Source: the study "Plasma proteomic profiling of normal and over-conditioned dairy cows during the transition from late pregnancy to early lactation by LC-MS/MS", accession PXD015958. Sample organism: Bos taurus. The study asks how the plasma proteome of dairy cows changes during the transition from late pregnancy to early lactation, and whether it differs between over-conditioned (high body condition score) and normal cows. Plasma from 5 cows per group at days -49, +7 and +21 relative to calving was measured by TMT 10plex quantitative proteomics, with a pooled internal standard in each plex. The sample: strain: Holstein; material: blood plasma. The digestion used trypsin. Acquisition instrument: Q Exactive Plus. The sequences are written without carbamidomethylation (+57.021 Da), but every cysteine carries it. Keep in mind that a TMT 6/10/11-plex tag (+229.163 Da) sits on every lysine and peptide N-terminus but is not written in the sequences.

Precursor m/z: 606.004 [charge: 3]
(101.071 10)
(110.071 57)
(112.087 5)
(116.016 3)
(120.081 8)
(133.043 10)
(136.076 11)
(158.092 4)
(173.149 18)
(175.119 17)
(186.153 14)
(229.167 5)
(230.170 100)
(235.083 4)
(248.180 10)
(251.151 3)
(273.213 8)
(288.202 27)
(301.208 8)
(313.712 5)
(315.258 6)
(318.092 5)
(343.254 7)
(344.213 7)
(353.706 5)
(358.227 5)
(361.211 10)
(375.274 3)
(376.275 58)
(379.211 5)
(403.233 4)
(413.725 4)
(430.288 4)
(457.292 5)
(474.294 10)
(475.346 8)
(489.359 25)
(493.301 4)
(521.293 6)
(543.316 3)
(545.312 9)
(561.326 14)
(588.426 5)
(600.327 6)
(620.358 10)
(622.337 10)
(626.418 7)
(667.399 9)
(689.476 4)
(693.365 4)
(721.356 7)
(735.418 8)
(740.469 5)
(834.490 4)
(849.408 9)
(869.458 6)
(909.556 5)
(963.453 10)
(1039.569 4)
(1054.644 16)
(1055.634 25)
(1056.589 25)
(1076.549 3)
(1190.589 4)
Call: MLSCQNLNHLK [0.99]
Formula: C72[13C]8H136N20[15N]2O21S2; Calculated mass: 1814.9901 Da; Matched intensity: 49%; From protein: ferroxidase (CP, A0A3Q1NJB1); Termini: one end was not made by the enzyme; Order not fixed by the main ion series: none
Ions assigned: 230.17 -> cleaved tag; 376.28 -> y1; 110.07 -> H immonium; 489.36 -> y2; 561.33 -> b3; 963.45 -> b6; 101.07 -> Q immonium; 361.21 -> b1; 474.29 -> b2; 133.04 -> C(cam) immonium; 849.41 -> b5; 721.36 -> b4; 626.42 -> y3; 600.33 -> prec-NH3+++; 313.71 -> y3++; 693.37 -> a4; 1190.59 -> b8; 1076.55 -> b7; 543.32 -> b3-H2O